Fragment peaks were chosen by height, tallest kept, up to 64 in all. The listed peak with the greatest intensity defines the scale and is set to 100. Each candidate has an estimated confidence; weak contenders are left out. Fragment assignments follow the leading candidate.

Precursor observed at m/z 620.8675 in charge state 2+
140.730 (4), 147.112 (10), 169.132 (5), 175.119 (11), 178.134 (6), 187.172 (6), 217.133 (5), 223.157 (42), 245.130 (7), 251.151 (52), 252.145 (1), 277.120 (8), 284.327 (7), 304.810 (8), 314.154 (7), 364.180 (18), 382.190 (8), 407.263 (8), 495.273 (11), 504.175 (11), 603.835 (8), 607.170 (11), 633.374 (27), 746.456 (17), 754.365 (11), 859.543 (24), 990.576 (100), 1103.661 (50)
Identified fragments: 175.119 [y1]; 223.157 [a2]; 245.130 [LM internal]; 251.151 [b2]; 364.180 [b3-H2O]; 382.190 [b3]; 495.273 [b4]; 633.374 [y5]; 746.456 [y6]; 859.543 [y7]; 990.576 [y8]; 1103.661 [y9]
First choice: HLMILPTFLR (confident, 99%)
Mods: none; Backbone bonds with an ion: 6 of 9; Neutral mass: 1239.720 Da; Specificity: one end was not made by the enzyme

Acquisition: Sample: Arabidopsis thaliana. The sample was digested using trypsin.